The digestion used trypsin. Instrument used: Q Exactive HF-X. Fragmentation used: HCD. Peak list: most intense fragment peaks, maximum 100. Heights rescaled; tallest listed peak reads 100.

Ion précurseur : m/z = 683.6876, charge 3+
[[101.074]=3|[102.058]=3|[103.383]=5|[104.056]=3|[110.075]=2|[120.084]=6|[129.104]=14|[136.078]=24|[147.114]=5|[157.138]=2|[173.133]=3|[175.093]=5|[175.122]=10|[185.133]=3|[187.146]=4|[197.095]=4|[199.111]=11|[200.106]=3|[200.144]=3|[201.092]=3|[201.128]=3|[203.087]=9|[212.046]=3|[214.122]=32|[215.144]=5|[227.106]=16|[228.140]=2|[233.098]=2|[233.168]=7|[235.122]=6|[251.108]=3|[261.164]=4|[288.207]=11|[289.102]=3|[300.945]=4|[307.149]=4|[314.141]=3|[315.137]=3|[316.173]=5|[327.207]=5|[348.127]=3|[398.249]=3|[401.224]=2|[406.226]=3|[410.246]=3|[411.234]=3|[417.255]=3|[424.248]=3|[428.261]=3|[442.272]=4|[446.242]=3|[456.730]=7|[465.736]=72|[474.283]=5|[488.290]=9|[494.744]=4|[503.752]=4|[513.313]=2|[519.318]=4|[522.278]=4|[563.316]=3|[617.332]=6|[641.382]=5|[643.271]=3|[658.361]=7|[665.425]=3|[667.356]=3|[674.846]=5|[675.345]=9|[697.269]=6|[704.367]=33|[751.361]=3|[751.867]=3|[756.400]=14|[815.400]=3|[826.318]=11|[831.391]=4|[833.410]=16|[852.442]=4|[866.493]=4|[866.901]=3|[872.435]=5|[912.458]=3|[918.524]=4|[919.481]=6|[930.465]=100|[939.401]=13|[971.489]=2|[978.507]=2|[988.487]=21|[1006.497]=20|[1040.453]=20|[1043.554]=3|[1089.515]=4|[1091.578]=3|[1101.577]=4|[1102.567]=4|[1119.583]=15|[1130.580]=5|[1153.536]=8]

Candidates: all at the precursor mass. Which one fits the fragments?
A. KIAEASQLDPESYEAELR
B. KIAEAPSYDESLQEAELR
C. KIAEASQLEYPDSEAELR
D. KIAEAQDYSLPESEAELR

D

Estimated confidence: very high, 99%
Peak assignments:
102.058,imm. E
136.078,imm. Y
175.122,y1+
185.133,internal-IA
199.111,internal-PE-CO
200.106,internal-AQ
201.092,internal-AE
227.106,internal-PE
251.108,internal-YS
288.207,y2+
314.141,internal-PES
417.255,y3+
442.272,b4+
456.730,y8-H2O++
465.736,y8++
488.290,y4+
494.744,b9-H2O++
503.752,b9++
513.313,b5+
522.278,y9++
617.332,y5+
704.367,y6+
756.400,b7+
815.400,y7-H2O+
833.410,y7+
912.458,y8-H2O+
930.465,y8+
978.507,a9+
988.487,b9-H2O+
1006.497,b9+
1043.554,y9+
1101.577,b10-H2O+
1119.583,b10+
1130.580,y10+